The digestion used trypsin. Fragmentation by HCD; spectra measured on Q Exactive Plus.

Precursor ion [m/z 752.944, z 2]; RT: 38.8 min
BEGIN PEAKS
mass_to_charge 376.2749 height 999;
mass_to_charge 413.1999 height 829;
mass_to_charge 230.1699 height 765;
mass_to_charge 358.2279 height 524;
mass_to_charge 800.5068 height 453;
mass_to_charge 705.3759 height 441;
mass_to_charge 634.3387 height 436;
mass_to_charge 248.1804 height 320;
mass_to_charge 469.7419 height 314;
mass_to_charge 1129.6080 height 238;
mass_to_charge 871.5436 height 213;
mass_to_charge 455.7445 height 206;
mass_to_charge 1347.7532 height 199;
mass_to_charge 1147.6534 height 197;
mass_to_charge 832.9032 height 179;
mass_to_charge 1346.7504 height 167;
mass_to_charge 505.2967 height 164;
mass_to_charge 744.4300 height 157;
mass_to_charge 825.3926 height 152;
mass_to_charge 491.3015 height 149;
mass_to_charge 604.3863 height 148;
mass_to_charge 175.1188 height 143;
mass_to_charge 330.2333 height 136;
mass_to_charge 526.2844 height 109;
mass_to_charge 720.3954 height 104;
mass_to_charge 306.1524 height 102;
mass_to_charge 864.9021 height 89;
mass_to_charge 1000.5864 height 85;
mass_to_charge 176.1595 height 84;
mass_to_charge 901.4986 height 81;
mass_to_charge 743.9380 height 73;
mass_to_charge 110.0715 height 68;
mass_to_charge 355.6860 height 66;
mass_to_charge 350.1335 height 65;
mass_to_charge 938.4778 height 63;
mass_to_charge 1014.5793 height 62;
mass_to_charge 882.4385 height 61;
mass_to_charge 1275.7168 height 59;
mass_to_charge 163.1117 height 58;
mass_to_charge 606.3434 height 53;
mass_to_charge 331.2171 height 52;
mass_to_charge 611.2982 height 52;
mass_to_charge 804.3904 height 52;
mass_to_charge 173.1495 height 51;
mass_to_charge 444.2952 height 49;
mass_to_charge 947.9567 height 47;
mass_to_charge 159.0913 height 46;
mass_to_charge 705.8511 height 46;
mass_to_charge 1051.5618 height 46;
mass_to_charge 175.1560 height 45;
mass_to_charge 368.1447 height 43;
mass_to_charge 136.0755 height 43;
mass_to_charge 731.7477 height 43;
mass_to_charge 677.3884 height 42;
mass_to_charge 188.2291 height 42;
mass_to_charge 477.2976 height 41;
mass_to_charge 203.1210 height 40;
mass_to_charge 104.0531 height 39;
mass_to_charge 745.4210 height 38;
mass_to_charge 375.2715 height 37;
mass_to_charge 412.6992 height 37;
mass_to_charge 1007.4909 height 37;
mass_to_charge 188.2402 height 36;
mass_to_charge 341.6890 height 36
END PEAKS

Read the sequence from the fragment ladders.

The precursor ion (m/z 752.944, charge 2+) has a neutral mass of 1503.873 Da.

y ions: C-terminus first, starting mass water plus a proton (19.018):
y1 376.2749: +357.2571 = K(+229.16)
y2 491.3015: +115.0266 = D
y3 604.3863: +113.0848 = L/I
y5 800.5068: +196.1205 = a gap, perhaps P + V
y6 871.5436: +71.0368 = A
y7 1000.5864: +129.0428 = E
y8 1147.6534: +147.0670 = F
Last y -> MH+ (whole peptide): 357.23 = Q with the terminal +229.16

Start at 1.007 (a proton) and follow the b series from the N-terminus:
b1 358.2279: +357.2206 = Q with the terminal +229.16
b2 505.2967: +147.0688 = F
b3 634.3387: +129.0420 = E
b4 705.3759: +71.0372 = A
b6 901.4986: +196.1227 = a gap, perhaps P + V
b7 1014.5793: +113.0807 = L/I
b8 1129.6080: +115.0287 = D
Remaining mass between the last b ion and MH+ - H2O: 357.26 = K(+229.16)

From these steps alone: [+229.1629]-QFEA[196.1227]LDK[+229.1629]. Leu and Ile weigh the same, so both are written L.

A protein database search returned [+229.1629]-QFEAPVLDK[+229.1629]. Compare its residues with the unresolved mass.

196.1227 Da is PV, whose residues add up to 196.121.
The whole peptide comes to 1503.870 Da, against 1503.873 measured.

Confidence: 0.99
Peak assignments:
376.2749,y1 +K[+229.1629]
491.3015,y2 +D
604.3863,y3 +L
800.5068,y5 +PV
871.5436,y6 +A
1000.5864,y7 +E
1147.6534,y8 +F
358.2279,b1 +[+229.1629]-Q
505.2967,b2 +F
634.3387,b3 +E
705.3759,b4 +A
901.4986,b6 +PV
1014.5793,b7 +L
1129.6080,b8 +D
330.2333,a1
477.2976,a2
606.3434,a3
743.9380,precursor-H2O(2+)
744.4300,precursor-NH3(2+)
230.1699,tag ion